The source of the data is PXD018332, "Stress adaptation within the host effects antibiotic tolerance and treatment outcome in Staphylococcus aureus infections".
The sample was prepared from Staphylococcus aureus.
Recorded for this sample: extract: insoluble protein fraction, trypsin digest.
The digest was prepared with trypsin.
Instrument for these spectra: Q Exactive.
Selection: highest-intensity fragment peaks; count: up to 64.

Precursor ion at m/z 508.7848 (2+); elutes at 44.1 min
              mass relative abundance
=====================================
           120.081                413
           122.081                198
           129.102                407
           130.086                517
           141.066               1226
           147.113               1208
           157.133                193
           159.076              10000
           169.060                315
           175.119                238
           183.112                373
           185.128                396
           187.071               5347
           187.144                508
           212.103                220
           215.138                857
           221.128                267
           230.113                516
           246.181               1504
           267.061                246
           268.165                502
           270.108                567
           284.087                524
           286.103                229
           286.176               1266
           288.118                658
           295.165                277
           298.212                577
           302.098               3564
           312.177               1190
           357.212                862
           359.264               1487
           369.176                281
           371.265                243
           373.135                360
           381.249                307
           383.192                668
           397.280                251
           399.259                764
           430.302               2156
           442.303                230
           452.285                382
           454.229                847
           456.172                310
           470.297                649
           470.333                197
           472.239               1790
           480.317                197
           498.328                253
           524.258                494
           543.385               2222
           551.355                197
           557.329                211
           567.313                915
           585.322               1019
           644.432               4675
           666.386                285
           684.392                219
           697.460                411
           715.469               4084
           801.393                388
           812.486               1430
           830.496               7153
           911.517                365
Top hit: DADATLALVK
ID confidence: 99%
Theoretical neutral mass: 1015.5550 Da
Matched intensity: 78%
Cleavages seen: 8 of 9
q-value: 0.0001
Protein match: Bifunctional purine biosynthesis protein PurH (purH, P67543)
Location: 235-244
Organism: Staphylococcus aureus
Observed mass: 1015.555 Da
Stretches of unproven order: D1-A2
Matched peaks:
129.102  y1-H2O
130.086  y1-NH3
147.113  y1
157.133  internal LA-CO
159.076  a2
169.060  b2-H2O
185.128  internal LA
187.071  b2
187.144  internal TL-CO
215.138  internal TL
246.181  y2
268.165  internal ATL-H2O
270.108  internal DAT-H2O
284.087  b3-H2O
286.176  internal ATL
288.118  internal DAT
298.212  internal LAL
302.098  b3
357.212  internal ATLA
359.264  y3
373.135  b4
397.280  internal LALV
399.259  internal TLAL
430.302  y4
456.172  b5-H2O
543.385  y5
644.432  y6
697.460  y7-H2O
715.469  y7
812.486  y8-H2O
830.496  y8